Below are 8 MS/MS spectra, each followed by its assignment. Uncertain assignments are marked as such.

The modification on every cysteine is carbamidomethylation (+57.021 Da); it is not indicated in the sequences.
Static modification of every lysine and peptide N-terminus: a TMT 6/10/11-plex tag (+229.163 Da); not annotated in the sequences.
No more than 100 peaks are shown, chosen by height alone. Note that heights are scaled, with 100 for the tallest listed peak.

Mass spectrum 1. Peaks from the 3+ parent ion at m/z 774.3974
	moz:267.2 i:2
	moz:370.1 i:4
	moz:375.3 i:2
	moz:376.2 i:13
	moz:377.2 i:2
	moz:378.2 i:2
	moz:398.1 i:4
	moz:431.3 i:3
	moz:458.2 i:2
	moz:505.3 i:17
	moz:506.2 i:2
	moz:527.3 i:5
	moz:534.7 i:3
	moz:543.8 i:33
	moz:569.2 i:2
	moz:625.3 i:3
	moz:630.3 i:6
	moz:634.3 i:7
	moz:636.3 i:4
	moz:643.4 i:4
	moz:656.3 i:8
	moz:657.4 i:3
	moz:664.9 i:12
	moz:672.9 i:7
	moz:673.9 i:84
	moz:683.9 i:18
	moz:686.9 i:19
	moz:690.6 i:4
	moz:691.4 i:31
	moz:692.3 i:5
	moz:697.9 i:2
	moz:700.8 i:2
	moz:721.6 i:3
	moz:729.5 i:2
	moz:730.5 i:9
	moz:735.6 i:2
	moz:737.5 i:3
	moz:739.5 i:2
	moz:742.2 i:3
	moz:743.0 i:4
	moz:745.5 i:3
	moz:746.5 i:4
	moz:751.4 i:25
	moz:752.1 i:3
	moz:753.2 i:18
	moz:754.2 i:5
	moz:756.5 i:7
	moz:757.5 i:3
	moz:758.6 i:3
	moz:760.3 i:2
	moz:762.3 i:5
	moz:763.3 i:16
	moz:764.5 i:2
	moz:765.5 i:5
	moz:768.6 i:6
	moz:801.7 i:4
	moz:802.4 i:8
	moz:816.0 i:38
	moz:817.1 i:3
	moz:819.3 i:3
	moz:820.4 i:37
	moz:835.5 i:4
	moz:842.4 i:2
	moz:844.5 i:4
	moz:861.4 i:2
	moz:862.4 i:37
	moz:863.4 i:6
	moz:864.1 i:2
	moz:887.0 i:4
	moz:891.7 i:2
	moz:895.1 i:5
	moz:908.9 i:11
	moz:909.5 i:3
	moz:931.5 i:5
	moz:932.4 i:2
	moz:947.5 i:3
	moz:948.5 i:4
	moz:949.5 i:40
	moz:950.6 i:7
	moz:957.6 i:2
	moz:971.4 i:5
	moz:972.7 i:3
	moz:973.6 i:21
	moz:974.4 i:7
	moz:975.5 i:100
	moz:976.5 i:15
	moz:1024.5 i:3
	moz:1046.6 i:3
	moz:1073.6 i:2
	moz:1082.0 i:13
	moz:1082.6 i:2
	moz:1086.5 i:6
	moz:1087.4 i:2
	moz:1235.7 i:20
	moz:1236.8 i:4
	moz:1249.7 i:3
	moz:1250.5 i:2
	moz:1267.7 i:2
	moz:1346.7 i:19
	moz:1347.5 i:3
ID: FQEEVIPYHEEWEK (confidence 99%)
Modified residues: only the fixed ones; Precursor mass error: -3.3 ppm; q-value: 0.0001
What each peak is: 376.2 -> y1 | 505.3 -> y2 or b2 | 543.8 -> y6++ | 625.3 -> y7++ | 634.3 -> b3 | 664.9 -> y8-H2O++ | 673.9 -> y8++ | 686.9 -> b9++ | 691.4 -> y3 | 692.3 -> y3 iso1 | 730.5 -> y9++ | 751.4 -> b10++ | 763.3 -> b4 | 764.5 -> b4 iso1 | 802.4 -> y4-H2O | 816.0 -> b11++ | 820.4 -> y4 | 862.4 -> b5 | 863.4 -> b5 iso1 | 908.9 -> y12++ or b12++ | 931.5 -> y5-H2O | 932.4 -> y5-H2O iso1 | 949.5 -> y5 | 950.6 -> y5 iso1 | 973.6 -> b13++ | 975.5 -> b6 | 976.5 -> b6 iso1 | 1086.5 -> y6 | 1087.4 -> y6 iso1 | 1235.7 -> b8 | 1236.8 -> b8 iso1 | 1249.7 -> y7 | 1346.7 -> y8 | 1347.5 -> y8 iso1

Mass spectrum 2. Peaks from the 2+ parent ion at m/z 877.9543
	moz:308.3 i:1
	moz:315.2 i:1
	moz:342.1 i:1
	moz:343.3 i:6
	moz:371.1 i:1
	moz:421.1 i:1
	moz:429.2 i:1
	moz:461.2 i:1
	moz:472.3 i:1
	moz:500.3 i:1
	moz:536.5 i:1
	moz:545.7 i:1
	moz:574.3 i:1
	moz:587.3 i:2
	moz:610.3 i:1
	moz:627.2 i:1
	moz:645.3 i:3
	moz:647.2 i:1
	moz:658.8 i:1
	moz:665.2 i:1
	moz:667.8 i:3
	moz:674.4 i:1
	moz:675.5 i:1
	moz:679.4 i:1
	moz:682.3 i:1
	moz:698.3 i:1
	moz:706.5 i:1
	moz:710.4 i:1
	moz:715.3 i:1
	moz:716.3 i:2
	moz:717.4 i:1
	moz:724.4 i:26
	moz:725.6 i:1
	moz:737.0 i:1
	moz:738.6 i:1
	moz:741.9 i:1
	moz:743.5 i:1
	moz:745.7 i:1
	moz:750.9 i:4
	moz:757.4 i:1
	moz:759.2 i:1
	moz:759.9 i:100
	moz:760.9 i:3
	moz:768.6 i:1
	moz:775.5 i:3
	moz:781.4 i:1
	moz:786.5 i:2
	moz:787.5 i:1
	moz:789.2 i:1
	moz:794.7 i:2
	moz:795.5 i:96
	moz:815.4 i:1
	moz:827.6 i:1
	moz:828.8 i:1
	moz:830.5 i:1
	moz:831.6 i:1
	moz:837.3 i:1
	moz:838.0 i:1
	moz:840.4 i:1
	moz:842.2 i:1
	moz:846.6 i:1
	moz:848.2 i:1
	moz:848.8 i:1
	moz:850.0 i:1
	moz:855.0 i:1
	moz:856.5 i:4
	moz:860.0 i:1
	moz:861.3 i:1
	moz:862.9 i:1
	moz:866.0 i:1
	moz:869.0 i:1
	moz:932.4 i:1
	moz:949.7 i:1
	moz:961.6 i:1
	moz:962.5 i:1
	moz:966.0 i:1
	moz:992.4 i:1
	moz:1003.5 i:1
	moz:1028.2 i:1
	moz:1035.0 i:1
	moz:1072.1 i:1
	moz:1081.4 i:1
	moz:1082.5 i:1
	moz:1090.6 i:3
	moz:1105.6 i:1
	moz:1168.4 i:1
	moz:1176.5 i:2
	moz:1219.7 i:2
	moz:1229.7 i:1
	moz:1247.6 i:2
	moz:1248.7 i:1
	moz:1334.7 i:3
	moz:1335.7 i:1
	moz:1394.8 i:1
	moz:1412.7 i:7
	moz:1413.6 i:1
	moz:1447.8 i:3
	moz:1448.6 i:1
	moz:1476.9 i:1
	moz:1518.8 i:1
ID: LPFSTVSEEDLAAF (confidence 90%)
Modified residues: only the fixed ones; Precursor mass error: -2.1 ppm; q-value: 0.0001
What each peak is: 343.3 -> b1 | 724.4 -> b11++ | 775.5 -> b5 | 856.5 -> b6-H2O | 1090.6 -> b8 | 1334.7 -> b10 | 1335.7 -> b10 iso1 | 1412.7 -> y13 | 1413.6 -> y13 iso1 | 1447.8 -> b11 | 1448.6 -> b11 iso1

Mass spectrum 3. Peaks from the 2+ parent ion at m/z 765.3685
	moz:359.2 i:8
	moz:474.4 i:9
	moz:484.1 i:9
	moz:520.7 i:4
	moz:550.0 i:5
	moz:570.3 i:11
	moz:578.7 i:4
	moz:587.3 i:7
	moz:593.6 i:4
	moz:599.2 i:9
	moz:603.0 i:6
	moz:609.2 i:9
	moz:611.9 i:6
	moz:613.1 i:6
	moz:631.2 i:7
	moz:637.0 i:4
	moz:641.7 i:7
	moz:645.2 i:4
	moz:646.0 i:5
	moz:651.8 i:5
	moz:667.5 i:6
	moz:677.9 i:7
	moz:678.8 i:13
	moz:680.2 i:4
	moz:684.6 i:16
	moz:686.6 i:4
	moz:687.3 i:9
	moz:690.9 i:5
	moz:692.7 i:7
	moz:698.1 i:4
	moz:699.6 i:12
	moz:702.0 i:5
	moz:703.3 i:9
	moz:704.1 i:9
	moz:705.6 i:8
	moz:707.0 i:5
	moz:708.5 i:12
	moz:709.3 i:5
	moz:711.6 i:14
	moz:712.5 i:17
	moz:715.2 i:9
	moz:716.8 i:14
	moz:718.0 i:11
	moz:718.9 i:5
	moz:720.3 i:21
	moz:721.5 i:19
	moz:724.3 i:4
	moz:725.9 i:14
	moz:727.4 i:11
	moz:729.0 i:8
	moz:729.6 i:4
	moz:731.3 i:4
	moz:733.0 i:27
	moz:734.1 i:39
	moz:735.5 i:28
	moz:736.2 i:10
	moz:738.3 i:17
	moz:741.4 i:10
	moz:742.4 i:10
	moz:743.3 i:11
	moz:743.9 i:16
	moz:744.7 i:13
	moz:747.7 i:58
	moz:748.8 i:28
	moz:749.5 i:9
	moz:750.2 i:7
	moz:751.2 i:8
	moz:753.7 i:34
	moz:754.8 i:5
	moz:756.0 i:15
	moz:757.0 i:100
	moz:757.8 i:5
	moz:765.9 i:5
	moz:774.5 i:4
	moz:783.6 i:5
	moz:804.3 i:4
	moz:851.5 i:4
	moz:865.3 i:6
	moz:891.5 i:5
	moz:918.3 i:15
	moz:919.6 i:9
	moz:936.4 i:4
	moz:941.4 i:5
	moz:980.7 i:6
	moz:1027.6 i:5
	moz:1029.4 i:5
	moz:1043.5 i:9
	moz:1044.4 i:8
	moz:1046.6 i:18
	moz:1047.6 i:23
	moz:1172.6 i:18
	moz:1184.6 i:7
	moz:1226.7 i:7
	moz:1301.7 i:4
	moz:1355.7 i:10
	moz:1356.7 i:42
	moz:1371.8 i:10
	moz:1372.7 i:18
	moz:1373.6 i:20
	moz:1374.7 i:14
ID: EQTCGLQHGDR (confidence 95%)
Modified residues: only the fixed ones; Precursor mass error: -2.0 ppm; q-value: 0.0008
What each peak is: 678.8 -> b10++ | 708.5 -> y6-NH3 | 709.3 -> y6-NH3 iso1 | 1043.5 -> y9 | 1044.4 -> y9 iso1 | 1046.6 -> b7 | 1355.7 -> b10

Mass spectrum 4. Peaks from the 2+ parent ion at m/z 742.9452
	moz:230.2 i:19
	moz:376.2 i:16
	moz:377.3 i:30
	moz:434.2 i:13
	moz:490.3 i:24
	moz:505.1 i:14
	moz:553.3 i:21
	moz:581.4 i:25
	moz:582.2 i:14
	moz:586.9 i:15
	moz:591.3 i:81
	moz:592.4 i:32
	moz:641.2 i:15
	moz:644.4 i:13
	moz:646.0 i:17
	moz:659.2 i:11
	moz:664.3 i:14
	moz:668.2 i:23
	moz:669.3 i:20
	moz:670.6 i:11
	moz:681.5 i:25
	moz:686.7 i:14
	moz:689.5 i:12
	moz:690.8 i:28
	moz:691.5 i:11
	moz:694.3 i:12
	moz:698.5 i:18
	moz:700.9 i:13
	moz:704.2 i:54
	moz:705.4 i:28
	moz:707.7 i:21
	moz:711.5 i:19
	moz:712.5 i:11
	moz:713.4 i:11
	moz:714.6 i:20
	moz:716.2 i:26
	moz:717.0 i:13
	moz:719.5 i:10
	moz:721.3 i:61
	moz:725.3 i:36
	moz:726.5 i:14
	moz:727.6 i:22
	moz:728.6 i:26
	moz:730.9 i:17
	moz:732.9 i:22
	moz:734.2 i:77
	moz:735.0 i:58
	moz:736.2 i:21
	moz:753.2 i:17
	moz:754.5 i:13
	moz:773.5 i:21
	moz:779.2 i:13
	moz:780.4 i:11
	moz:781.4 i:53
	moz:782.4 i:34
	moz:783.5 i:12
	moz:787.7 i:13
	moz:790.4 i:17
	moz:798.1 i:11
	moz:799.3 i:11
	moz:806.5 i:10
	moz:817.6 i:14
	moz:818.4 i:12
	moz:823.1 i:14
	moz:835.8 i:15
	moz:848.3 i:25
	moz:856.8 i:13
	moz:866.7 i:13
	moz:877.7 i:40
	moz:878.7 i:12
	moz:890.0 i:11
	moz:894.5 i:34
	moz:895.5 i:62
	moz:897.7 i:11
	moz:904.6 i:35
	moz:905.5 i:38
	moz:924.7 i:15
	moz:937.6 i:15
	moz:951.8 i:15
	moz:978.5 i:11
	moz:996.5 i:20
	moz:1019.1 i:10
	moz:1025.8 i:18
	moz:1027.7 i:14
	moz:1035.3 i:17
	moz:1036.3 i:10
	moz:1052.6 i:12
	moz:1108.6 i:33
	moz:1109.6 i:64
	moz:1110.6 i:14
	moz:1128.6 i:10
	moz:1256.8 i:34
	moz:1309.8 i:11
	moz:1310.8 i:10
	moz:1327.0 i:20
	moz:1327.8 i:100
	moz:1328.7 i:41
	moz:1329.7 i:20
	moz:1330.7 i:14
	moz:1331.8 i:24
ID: FGFSLITNK (confidence 99%)
Modified residues: only the fixed ones; Precursor mass error: -3.1 ppm; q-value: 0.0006
What each peak is: 376.2 -> y1 | 377.3 -> b1 | 434.2 -> b2 | 490.3 -> y2 | 553.3 -> a3 | 581.4 -> b3 | 591.3 -> y3 | 592.4 -> y3 iso1 | 704.2 -> y4 | 705.4 -> y4 iso1 | 734.2 -> precursor-H2O++ | 781.4 -> b5 | 782.4 -> b5 iso1 | 817.6 -> y5 | 894.5 -> b6 | 904.6 -> y6 | 1108.6 -> y8 | 1109.6 -> b8 | 1110.6 -> b8 iso1

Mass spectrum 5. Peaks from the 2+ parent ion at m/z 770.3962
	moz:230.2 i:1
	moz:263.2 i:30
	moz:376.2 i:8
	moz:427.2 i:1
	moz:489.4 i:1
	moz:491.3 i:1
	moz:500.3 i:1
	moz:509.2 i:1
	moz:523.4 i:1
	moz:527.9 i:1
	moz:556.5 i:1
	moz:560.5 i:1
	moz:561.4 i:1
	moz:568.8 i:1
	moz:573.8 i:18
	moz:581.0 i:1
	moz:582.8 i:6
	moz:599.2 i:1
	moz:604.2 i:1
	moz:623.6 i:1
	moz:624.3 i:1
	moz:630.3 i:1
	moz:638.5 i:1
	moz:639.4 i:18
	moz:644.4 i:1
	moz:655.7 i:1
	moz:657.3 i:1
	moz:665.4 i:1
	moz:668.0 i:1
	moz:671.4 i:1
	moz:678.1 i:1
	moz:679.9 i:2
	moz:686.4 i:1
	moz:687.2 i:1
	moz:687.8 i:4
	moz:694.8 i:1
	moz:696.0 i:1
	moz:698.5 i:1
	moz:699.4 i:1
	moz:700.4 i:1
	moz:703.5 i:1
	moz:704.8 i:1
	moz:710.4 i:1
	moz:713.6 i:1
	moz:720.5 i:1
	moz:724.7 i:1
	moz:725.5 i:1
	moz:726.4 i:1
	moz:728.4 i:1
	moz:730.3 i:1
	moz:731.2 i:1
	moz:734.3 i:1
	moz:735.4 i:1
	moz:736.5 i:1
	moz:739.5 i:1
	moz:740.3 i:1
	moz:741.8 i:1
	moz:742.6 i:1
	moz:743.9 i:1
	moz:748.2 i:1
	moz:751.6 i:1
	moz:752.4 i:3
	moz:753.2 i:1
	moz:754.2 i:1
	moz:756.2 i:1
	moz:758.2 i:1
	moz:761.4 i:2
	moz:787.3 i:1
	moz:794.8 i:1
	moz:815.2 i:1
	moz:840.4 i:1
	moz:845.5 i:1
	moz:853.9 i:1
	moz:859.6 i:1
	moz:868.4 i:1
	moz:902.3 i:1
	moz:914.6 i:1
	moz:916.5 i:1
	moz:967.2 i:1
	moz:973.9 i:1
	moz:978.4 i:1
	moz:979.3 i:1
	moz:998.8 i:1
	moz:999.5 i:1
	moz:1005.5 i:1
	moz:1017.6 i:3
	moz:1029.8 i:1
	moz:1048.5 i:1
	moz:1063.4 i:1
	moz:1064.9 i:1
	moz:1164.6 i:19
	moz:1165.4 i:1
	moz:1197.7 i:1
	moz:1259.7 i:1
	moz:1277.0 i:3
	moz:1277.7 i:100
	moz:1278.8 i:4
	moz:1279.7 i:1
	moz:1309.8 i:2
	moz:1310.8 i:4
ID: NLNEDTTFLPF (confidence 99%)
Modified residues: only the fixed ones; Precursor mass error: -2.7 ppm; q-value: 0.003
What each peak is: 263.2 -> y2 | 376.2 -> y3 | 1017.6 -> b7 | 1164.6 -> b8 | 1165.4 -> b8 iso1 | 1277.7 -> b9 | 1278.8 -> b9 iso1

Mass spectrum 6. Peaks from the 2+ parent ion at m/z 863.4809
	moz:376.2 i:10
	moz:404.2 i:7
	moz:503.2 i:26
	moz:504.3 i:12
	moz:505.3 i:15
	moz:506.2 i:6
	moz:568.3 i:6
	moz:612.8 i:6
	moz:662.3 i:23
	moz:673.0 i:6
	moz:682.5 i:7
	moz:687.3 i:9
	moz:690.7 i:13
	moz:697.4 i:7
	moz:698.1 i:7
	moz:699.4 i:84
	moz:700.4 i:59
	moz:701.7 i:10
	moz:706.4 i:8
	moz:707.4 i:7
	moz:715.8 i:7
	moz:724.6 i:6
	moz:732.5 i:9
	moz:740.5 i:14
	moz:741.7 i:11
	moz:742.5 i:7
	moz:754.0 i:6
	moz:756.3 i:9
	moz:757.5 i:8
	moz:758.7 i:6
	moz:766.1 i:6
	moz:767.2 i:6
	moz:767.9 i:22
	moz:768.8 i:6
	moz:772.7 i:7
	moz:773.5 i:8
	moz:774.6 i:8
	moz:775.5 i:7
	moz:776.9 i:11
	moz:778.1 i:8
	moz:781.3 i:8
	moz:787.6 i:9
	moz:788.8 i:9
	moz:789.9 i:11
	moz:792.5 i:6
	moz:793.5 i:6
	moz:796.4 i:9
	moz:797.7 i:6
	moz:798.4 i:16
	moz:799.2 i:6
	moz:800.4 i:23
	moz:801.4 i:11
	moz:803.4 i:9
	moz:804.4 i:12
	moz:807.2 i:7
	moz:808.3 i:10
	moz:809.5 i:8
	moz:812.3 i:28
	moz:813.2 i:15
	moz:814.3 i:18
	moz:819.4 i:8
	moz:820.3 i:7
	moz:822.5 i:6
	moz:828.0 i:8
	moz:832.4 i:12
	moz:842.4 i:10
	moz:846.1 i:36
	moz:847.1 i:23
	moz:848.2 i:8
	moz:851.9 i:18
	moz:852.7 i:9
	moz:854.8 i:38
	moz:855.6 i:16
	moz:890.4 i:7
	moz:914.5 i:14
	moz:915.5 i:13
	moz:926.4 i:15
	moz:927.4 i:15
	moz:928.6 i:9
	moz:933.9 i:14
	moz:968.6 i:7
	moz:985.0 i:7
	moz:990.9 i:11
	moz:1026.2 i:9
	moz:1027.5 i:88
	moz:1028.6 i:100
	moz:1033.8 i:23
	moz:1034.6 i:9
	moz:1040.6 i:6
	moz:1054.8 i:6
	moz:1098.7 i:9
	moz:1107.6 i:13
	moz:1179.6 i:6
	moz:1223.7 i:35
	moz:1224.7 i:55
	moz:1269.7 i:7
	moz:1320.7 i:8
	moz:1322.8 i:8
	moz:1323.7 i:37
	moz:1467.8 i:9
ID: EAQELNLPVVGSQL (confidence 70%)
What each peak is: 404.2 -> y4 | 503.2 -> y5 | 504.3 -> y5 iso1 | 687.3 -> b4 | 699.4 -> y7 | 800.4 -> b5 | 801.4 -> b5 iso1 | 812.3 -> y8 | 813.2 -> y8 iso1 | 854.8 -> precursor-H2O++ | 914.5 -> b6 | 926.4 -> y9 | 1027.5 -> b7 | 1107.6 -> b8-NH3 | 1223.7 -> b9 | 1322.8 -> b10

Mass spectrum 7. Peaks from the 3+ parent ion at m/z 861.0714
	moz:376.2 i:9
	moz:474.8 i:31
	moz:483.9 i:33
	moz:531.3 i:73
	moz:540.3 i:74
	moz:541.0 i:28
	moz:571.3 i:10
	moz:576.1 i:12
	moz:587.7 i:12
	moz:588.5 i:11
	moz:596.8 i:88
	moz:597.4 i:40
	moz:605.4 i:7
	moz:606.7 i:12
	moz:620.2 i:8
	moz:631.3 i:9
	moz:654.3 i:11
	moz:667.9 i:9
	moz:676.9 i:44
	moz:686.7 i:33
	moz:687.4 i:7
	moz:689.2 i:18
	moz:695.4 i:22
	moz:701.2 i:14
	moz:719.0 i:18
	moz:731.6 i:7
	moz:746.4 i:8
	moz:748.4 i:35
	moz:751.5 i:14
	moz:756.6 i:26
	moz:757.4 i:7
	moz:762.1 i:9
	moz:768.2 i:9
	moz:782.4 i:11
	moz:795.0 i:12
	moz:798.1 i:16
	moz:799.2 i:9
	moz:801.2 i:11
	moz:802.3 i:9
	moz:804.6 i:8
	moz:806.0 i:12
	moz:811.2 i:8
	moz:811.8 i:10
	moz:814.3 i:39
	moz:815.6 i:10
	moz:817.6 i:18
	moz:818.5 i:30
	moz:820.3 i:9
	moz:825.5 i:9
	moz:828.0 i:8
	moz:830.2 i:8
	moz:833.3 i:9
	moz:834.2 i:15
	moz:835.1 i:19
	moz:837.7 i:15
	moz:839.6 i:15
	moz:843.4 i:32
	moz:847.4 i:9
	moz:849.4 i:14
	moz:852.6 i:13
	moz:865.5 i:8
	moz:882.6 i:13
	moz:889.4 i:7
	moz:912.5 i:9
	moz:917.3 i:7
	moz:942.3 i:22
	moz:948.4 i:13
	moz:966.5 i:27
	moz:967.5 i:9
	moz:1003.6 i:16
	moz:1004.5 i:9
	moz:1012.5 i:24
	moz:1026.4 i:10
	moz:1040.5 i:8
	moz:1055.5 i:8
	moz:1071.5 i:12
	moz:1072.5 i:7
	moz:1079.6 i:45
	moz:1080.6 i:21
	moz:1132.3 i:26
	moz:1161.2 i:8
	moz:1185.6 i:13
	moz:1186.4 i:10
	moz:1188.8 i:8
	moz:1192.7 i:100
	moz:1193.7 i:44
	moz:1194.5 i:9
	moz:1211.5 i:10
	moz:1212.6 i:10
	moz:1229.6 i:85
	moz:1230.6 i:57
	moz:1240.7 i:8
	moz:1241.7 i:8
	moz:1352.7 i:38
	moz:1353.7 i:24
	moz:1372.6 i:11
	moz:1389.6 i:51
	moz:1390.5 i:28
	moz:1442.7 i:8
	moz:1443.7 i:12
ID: EQTYNTLLCPQDAELQENW (confidence 99%)
Modified residues: only the fixed ones; Precursor mass error: -3.2 ppm; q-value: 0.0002
What each peak is: 483.9 -> b6++ | 571.3 -> b3-NH3 | 576.1 -> y4 | 667.9 -> b9-H2O++ | 676.9 -> b9++ | 689.2 -> y5 | 751.5 -> b4 | 818.5 -> y6 | 865.5 -> b5 | 882.6 -> b13++ | 889.4 -> y7 | 966.5 -> b6 | 967.5 -> b6 iso1 | 1003.6 -> b15++ | 1004.5 -> y8 | 1079.6 -> b7 | 1080.6 -> b7 iso1 | 1132.3 -> b17++ | 1192.7 -> b8 | 1193.7 -> b8 iso1 | 1212.6 -> y10-NH3 | 1229.6 -> y10 | 1230.6 -> y10 iso1 | 1352.7 -> b9 | 1353.7 -> b9 iso1 | 1372.6 -> y11-NH3 | 1389.6 -> y11 | 1390.5 -> y11 iso1

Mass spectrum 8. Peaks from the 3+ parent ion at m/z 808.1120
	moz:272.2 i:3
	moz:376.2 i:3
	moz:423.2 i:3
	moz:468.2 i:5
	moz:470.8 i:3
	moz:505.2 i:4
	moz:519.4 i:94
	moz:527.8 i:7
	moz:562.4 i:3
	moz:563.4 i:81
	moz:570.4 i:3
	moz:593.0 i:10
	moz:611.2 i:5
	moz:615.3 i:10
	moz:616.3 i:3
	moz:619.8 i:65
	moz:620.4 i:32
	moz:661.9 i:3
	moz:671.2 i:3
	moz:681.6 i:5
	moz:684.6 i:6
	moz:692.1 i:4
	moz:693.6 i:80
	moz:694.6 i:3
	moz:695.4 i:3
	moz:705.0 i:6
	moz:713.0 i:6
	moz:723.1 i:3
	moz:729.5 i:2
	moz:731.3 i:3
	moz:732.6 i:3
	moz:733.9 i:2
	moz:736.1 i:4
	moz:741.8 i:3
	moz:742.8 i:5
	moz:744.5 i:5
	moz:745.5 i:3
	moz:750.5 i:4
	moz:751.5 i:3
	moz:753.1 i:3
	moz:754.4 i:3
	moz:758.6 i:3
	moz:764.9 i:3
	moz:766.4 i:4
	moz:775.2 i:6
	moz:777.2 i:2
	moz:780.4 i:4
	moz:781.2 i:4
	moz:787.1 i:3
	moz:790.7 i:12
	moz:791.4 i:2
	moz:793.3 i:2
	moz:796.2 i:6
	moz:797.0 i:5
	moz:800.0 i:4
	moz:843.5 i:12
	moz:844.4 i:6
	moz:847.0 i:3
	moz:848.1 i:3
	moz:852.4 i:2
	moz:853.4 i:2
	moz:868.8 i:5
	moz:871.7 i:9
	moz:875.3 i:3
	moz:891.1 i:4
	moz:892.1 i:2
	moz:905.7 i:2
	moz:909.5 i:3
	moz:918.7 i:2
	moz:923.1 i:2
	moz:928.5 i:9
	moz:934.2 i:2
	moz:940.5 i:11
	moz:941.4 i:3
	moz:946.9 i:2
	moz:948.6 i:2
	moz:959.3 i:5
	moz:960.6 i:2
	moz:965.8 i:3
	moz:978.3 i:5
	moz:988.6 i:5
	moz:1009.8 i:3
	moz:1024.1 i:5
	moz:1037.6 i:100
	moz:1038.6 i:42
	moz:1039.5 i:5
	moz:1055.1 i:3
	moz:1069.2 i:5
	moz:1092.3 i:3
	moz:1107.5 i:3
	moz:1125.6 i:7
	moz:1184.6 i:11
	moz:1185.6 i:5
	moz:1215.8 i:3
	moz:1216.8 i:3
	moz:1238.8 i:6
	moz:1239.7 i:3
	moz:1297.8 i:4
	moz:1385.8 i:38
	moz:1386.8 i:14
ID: TGIDINPNALFPPVEFPVPR (confidence 99%)
Modified residues: only the fixed ones; Precursor mass error: -4.8 ppm; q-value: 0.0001
What each peak is: 272.2 -> y2 | 468.2 -> y4 | 519.4 -> y9++ | 563.4 -> b9++ | 593.0 -> y10++ | 615.3 -> y5 | 619.8 -> b10++ | 693.6 -> b11++ | 729.5 -> b5 | 790.7 -> y14++ or b13++ | 843.5 -> y7 or b6 | 940.5 -> y8 or b7 | 1037.6 -> y9 | 1038.6 -> y9 iso1 | 1125.6 -> b9 | 1184.6 -> y10 | 1185.6 -> y10 iso1 | 1297.8 -> y11 | 1385.8 -> b11 | 1386.8 -> b11 iso1

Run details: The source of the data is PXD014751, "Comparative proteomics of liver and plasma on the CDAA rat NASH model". Sample origin: Rattus norvegicus. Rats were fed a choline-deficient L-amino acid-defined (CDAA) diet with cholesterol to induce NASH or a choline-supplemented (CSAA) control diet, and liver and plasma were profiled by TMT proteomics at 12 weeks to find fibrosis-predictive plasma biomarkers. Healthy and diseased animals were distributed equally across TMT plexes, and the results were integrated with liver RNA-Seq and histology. Conditions of this sample: strain: Han Wistar (RjHan:WI); time: 12 weeks on diet; diet: CDAA and CSAA animals mixed in one TMT plex. Protease: trypsin. Acquired on Orbitrap Fusion Lumos with CID. Fragment tolerance: 0.5 m/z.